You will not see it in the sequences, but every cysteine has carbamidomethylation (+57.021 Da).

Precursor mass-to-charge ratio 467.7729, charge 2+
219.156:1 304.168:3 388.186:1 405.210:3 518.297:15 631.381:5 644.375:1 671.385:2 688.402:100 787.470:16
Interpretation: FVGILTER
Match probability: 99%
Modified residues: none
Formula: C43H71N11O12
Monoisotopic mass: 933.5284 Da
Mass error: +3.1 ppm
Matched intensity: 98%
Bonds covered: 6 of 7
Protein's organism: Phytophthora nicotianae
Residues the ladder does not order: E7-R8
Identified fragments:
688.402 y6
787.470 y7
518.297 y4
631.381 b6
304.168 b3
405.210 y3
671.385 y6-NH3
388.186 y3-NH3

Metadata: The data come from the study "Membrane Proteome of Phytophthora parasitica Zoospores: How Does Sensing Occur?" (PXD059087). Taxonomy: Phytophthora nicotianae. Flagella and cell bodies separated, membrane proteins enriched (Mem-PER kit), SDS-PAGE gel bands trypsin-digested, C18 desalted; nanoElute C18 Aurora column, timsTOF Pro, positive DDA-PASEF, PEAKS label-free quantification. Sample conditions: material: zoospore flagella membrane fraction; time: zoospore stage; medium: V8 liquid medium, then 2% water agar for 7 days, zoospores released in water; extract: membrane-enriched (Mem-PER), SDS-PAGE gel band in-gel tryptic digest. The protease here was trypsin. Tandem mass spectra were obtained on timsTOF Pro.